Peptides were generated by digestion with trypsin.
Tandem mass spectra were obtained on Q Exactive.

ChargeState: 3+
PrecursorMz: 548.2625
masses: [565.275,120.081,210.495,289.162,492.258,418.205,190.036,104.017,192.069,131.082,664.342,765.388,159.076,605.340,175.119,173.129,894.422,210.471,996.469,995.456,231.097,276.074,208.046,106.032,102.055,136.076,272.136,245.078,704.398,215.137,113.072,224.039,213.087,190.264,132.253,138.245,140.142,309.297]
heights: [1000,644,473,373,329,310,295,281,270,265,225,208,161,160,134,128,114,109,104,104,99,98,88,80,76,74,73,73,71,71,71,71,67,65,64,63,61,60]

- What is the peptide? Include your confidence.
  ASGTSMITETVFENR (99%)

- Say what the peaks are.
  y4 565.28
imm(F) 120.08
y2 289.16
y3 418.21
a2 131.08
y5 664.34
y6 765.39
b2 159.08
y1 175.12
int TE 231.10
imm(E) 102.06
y2-NH3 272.14
int IT 215.14
int TE-H2O 213.09